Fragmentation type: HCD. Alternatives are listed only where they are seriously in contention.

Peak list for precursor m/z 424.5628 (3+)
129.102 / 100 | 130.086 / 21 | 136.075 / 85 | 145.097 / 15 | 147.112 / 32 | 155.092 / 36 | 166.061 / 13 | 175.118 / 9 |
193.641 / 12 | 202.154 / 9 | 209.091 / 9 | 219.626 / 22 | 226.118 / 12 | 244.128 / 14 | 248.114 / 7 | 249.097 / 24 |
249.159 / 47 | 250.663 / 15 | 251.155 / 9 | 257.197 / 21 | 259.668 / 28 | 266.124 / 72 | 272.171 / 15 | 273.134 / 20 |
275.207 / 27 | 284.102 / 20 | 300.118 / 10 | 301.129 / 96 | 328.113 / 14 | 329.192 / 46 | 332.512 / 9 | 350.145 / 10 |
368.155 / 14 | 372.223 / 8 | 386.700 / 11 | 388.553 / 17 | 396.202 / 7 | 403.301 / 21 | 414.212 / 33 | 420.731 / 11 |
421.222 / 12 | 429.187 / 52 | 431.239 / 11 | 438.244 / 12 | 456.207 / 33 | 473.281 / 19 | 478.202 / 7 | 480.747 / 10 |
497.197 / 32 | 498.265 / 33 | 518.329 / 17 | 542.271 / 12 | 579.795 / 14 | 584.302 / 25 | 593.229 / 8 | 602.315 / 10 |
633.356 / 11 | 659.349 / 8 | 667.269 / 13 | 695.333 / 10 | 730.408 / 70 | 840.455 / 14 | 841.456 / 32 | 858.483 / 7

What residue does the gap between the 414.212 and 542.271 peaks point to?
Here the gap is 128.059, a match for glutamine (Q) with its residue mass of 128.059.

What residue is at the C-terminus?
Lysine, i.e. K.

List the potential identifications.
LYHQPDDKKK, probability 99%

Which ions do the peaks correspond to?
m/z 129.102: y1-H2O
m/z 130.086: y1-NH3
m/z 136.075: immonium Y
m/z 147.112: y1
m/z 193.641: y3-NH3++
m/z 202.154: y3++
m/z 249.159: a2
m/z 250.663: y4-H2O++
m/z 251.155: y4-NH3++
m/z 257.197: y2-H2O
m/z 259.668: y4++
m/z 275.207: y2
m/z 328.113: int PDD
m/z 332.512: y8+++
m/z 372.223: int DKK
m/z 396.202: b3-H2O
m/z 403.301: y3
m/z 414.212: b3
m/z 420.731: y7-H2O++
m/z 421.222: y7-NH3++
m/z 429.187: int YHQ
m/z 456.207: int PDDK
m/z 478.202: int HQPD
m/z 498.265: y8++
m/z 518.329: y4
m/z 542.271: b4
m/z 579.795: y9++
m/z 584.302: int PDDKK
m/z 633.356: y5
m/z 730.408: y6
m/z 840.455: y7-H2O